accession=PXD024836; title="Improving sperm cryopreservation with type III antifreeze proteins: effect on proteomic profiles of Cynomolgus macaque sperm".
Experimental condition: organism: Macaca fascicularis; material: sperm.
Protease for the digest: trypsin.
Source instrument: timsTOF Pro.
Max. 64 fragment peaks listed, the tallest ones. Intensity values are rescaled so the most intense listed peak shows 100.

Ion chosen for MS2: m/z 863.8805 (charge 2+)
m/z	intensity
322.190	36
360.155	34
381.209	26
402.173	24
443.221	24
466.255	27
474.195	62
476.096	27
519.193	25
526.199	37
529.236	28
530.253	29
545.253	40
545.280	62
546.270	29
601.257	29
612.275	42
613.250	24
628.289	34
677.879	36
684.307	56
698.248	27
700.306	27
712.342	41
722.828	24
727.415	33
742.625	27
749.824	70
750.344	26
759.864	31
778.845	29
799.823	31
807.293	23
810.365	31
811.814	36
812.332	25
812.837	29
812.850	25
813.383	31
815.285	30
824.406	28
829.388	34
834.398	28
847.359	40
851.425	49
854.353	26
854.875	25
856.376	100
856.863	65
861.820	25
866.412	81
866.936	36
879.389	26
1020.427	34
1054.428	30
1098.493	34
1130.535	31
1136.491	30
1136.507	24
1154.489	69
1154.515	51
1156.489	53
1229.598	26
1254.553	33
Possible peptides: {"LDMNVGSC(cam)YEVHFR": "90%"}
Mods: carbamidomethylation on C8 | Monoisotopic mass: 1725.7603 Da | Precursor error: -8.0 ppm | Intensity explained: 20% | Backbone bonds with an ion: 5 of 13 | Stretches of unproven order: L1-D2, G6-H12, F13-R14
Peak assignments: 322.190 is y2; 360.155 is b3; 474.195 is b4; 612.275 is b6-H2O; 613.250 is b6-NH3; 684.307 is y11^2; 700.306 is b7-NH3; 749.824 is y12^2; 854.875 is p-H2O^2; 1136.491 is y9-H2O; 1154.515 is y9